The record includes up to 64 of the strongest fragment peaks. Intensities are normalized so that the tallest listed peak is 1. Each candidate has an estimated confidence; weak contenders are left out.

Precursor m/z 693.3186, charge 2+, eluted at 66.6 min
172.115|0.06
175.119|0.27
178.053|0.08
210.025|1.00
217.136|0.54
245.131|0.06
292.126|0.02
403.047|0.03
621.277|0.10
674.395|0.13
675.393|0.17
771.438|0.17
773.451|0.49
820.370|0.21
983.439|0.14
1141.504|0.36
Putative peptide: MIGTYQASC(cam)QAR
Estimated confidence: fairly high, 90%
Modifications: carbamidomethylation on C9
Calculated mass: 1384.6228 Da
Precursor error: -0.1 ppm
Share of listed intensity explained: 45%
Backbone bonds with an ion: 5 of 11
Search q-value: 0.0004
Protein: Farnesyl diphosphate synthase (ispA, Q88QG6)
Position in protein: 1-12
Observed mass: 1384.623 Da
Peak assignments: a2 217.136, y10 1141.504, y1 175.119, y7 820.370, y8 983.439, y5 621.277, b2 245.131, int YQ 292.126

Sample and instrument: The origin of the sample is Pseudomonas putida KT2440. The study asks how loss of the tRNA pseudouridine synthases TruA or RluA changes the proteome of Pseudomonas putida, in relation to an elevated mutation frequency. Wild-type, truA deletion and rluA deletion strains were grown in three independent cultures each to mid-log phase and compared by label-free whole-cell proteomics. Sample details: strain: PaW85 (KT2440 isogenic); material: whole cells; genotype: rluA deletion; medium: M9 glucose + casamino acids; time: mid-log phase. The proteins were cleaved with trypsin. Instrument = LTQ Orbitrap XL.